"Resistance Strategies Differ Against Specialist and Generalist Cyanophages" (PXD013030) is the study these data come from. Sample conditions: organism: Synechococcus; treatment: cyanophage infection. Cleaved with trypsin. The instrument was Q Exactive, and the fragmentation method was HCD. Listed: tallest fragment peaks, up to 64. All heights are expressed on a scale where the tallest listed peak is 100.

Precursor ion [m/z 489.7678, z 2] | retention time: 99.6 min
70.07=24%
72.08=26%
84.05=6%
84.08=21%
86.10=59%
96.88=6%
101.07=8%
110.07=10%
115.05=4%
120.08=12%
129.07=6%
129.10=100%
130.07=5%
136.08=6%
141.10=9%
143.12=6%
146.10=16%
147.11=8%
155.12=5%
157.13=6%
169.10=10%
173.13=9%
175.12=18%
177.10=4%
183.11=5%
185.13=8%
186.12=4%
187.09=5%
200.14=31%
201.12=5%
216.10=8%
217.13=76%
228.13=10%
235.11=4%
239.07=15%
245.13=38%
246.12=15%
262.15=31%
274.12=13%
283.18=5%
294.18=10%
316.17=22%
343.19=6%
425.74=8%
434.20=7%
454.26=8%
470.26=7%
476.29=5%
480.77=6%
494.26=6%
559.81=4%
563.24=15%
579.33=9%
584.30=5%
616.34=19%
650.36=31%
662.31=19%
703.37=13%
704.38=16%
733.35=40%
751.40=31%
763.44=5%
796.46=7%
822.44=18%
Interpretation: AGSIAEFKR
Confidence: 75%
Lower-ranked matches: none in contention
Precursor neutral mass: 977.521 Da
What each peak is:
175.12	y1
579.33	y4
650.36	y5
763.44	y6
425.74	y7^2
454.26	y8^2
129.07	b2
216.10	b3
101.07	a2
480.77	precursor-H2O^2
84.05	immonium E-H2O
84.08	immonium K-NH3
86.10	immonium L/I
120.08	immonium F